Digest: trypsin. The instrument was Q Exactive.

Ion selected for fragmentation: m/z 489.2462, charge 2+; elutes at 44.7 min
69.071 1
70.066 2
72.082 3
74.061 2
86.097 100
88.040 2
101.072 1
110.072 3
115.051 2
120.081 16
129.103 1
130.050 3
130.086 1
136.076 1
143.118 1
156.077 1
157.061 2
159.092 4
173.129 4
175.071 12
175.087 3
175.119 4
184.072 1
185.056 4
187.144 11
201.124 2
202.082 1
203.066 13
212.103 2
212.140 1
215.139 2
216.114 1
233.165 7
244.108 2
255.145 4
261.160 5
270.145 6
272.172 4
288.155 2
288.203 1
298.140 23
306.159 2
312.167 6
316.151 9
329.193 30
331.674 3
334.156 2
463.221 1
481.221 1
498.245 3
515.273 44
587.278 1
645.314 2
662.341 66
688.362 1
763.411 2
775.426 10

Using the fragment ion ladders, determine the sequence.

The precursor ion (m/z 489.2462, charge 2+) has a neutral mass of 976.478 Da.

Stepping through the y ions from the C-terminus, beginning from water plus a proton (19.018):
y1 175.119: +156.101 = R
y2 272.172: +97.053 = P
y3 329.193: +57.021 = G
y4 515.273: +186.080 = W
y5 662.341: +147.068 = F
y6 775.426: +113.085 = L/I
MH+ - last y ion: 202.06 = maybe A + M, or D + S; order not shown

b fragments, read from the N-terminus, starting with one proton (1.007):
b2 203.066: +202.059 = maybe A + M, or D + S; order not shown
b3 316.151: +113.085 = L/I
b4 463.221: +147.070 = F

Partial sequence: <gap 202.059>LFWGPR. Each L may be isoleucine.

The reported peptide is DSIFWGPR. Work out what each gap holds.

202.059: DS, 202.059 by calculation
The whole peptide comes to 976.477 Da, against 976.478 measured.

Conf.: 0.99
Peaks accounted for: 70.066 [imm P], 86.097 [imm L/I], 88.040 [a1+], 120.081 [imm F], 159.092 [imm W], 173.129 [int. SI-CO], 175.071 [a2+], 175.119 [y1+], 185.056 [b2-H2O+], 201.124 [int. SI], 203.066 [b2+], 216.114 [int. WG-CO], 233.165 [int. IF-CO], 244.108 [int. WG], 255.145 [y2-NH3+], 261.160 [int. IF], 272.172 [y2+], 288.155 [a3+], 298.140 [b3-H2O+], 306.159 [int. FW-CO], 312.167 [y3-NH3+], 316.151 [b3+], 329.193 [y3+], 331.674 [y5++], 334.156 [int. FW], 463.221 [b4+], 498.245 [y4-NH3+], 515.273 [y4+], 645.314 [y5-NH3+], 662.341 [y5+], 775.426 [y6+]